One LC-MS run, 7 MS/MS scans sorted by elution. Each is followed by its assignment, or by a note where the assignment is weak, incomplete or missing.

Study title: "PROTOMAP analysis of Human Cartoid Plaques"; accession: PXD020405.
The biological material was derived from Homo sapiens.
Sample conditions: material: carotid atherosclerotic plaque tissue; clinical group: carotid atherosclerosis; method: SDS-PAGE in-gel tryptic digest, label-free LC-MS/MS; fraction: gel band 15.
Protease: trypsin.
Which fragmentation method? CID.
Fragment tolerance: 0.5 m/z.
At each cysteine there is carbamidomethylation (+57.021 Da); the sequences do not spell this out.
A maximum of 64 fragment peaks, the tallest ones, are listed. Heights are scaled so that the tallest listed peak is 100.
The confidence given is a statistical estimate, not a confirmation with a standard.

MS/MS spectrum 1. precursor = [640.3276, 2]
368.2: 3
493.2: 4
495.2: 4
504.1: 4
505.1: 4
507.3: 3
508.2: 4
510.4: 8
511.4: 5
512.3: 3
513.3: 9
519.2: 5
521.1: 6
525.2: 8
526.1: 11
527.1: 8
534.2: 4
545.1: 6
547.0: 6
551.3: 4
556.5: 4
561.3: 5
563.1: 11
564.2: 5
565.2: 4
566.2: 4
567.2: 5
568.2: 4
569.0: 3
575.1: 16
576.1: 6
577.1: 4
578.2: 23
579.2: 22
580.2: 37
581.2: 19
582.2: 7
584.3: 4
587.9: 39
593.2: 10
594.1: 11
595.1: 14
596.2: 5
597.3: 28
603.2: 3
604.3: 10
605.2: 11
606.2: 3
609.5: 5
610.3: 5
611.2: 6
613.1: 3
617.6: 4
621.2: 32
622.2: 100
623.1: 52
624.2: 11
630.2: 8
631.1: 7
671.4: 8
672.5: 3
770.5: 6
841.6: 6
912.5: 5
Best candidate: APAGAAAVSASGHGR
Assignment confidence: good
Bonds covered: 7 of 14
Precursor neutral mass: 1278.641 Da
What each peak is:
b5: 368.2
b7: 510.4
y5: 513.3
y6: 584.3
y14++: 605.2
b8: 609.5
y7: 671.4
y7 M+1: 672.5
y8: 770.5
y9: 841.6
y10: 912.5

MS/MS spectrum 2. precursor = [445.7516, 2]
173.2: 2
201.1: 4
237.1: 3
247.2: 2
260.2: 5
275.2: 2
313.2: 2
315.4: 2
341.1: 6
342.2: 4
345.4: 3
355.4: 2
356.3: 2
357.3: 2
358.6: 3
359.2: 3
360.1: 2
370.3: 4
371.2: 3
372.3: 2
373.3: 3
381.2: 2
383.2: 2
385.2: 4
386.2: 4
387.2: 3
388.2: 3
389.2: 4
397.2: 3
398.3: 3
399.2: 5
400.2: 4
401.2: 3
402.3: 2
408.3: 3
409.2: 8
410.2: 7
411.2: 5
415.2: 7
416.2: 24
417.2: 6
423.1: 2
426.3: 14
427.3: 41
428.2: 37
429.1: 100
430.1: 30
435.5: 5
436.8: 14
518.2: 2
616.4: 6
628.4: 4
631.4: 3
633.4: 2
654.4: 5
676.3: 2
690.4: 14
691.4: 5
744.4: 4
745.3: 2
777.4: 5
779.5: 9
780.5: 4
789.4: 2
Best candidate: TWTELLK
Assignment confidence: tentative
Other possibilities: TASNKEIK, speculative
More than one peptide fits the precursor and some of the fragments.
Precursor neutral mass: 889.489 Da
What each peak is (best match):
y3: 373.3
b3: 389.2
prec-H2O++: 436.8
b4: 518.2
b5: 631.4
b6: 744.4
b6 M+1: 745.3
y6: 789.4

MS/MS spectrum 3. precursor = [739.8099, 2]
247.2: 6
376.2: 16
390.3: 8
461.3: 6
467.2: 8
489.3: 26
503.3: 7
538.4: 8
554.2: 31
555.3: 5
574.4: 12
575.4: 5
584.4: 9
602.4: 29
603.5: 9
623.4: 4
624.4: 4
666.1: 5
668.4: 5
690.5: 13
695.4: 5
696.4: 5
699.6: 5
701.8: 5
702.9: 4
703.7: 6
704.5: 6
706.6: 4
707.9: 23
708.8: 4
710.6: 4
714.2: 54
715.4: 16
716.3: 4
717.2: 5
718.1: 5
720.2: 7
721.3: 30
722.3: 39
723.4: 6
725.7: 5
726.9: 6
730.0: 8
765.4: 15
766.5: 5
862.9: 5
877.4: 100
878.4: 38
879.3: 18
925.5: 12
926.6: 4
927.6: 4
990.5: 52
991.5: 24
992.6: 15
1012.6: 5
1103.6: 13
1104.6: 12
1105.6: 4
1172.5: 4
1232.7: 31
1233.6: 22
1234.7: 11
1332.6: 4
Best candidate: VM[+15.9949]ELLYCSCCK
Assignment confidence: firm
Bonds covered: 10 of 10
Precursor neutral mass: 1477.605 Da
What each peak is:
b2: 247.2
b3: 376.2
a4: 461.3
y3: 467.2
b4: 489.3
y4: 554.2
y4 M+1: 555.3
a5: 574.4
b5-H2O: 584.4
b5: 602.4
b5 M+1: 603.5
y10++: 690.5
y5: 714.2
y5 M+1: 715.4
b6: 765.4
b6 M+1: 766.5
y6: 877.4
y6 M+1: 878.4
b7: 925.5
b7 M+1: 926.6
y7: 990.5
y7 M+1: 991.5
b8: 1012.6
y8: 1103.6
b9: 1172.5
y9: 1232.7
y9 M+1: 1233.6
b10: 1332.6

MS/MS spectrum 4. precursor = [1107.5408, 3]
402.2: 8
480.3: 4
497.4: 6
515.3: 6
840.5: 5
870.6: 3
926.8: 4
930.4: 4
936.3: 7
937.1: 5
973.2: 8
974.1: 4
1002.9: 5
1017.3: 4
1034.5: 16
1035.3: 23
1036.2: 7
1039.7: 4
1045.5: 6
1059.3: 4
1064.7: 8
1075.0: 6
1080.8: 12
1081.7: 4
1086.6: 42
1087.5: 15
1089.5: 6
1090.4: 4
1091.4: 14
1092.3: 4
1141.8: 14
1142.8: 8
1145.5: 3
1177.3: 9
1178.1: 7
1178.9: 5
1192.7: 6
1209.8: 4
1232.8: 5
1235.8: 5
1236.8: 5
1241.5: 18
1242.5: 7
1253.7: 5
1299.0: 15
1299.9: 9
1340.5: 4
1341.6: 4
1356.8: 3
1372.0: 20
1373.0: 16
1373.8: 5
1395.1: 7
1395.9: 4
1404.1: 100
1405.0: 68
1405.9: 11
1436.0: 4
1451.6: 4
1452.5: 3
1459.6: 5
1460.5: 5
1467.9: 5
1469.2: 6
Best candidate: LGTDQPLDQATISLQM[+15.9949]GTNKGASQAGM[+15.9949]TAPGTK
Assignment confidence: good
Bonds covered: 12 of 32
Precursor neutral mass: 3319.601 Da
What each peak is:
y4: 402.2
b5: 515.3
b8: 840.5
y18++: 870.6
y21++: 1034.5
b10: 1039.7
y22++: 1091.4
y23++: 1141.8
y24++: 1177.3
y13: 1192.7
y25++: 1241.5
b12: 1253.7
y26++: 1299.0
b13: 1340.5
b13 M+1: 1341.6
y28++: 1404.1
y29++: 1467.9

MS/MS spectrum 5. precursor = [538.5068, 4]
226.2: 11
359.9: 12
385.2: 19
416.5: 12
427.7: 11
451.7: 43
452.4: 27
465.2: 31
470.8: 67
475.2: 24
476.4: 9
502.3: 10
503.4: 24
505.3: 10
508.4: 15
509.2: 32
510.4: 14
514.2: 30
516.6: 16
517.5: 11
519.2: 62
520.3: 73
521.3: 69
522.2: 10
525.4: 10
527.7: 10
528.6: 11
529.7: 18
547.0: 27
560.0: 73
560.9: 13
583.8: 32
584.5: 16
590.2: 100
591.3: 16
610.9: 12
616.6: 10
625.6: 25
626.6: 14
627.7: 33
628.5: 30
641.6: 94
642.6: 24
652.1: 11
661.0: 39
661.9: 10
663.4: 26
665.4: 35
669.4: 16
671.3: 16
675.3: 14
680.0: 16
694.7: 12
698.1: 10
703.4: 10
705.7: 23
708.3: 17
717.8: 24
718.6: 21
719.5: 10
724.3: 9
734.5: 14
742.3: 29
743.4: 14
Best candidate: NDNLFNIESNDRWVQMR
Assignment confidence: good
Bonds covered: 2 of 16
Precursor neutral mass: 2149.998 Da
What each peak is:
y15+++: 641.6
y10++: 661.0

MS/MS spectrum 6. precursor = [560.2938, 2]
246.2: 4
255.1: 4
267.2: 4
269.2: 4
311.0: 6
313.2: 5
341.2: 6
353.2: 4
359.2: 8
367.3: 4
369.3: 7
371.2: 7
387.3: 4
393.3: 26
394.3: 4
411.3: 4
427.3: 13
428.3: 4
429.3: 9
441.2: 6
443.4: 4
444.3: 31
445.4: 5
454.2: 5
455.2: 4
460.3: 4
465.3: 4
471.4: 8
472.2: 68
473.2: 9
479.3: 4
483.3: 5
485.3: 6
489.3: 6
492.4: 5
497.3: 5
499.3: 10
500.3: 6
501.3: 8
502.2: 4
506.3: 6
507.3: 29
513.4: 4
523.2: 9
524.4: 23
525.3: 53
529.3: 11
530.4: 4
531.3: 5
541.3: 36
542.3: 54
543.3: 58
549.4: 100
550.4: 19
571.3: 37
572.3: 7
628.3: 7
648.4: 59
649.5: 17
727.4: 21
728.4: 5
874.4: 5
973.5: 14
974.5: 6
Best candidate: GSNELM[+15.9949]ILAR
Assignment confidence: tentative
Precursor neutral mass: 1118.573 Da
What each peak is:
y2: 246.2
y3-H2O: 341.2
y3: 359.2
b4-NH3: 371.2
y4-H2O: 454.2
y4: 472.2
y4 M+1: 473.2
b5-H2O: 483.3
b5: 501.3
b5 M+1: 502.2
b6: 648.4
b6 M+1: 649.5
b8: 874.4

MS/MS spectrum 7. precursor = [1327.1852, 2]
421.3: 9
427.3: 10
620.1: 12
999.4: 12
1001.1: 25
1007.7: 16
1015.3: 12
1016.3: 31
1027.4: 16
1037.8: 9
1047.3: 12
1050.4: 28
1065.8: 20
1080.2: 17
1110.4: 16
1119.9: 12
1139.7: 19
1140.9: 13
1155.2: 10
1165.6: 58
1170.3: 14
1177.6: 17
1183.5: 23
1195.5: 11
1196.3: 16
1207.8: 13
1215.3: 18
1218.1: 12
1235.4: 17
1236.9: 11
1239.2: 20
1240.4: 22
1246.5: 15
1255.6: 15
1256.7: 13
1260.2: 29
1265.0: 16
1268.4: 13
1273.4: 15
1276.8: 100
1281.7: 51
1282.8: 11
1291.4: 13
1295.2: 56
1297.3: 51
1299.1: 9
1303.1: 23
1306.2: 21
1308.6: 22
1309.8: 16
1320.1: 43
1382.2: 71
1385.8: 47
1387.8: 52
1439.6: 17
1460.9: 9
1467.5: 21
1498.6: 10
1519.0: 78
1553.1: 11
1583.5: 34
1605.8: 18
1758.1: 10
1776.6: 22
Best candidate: none found
Precursor neutral mass: 2652.356 Da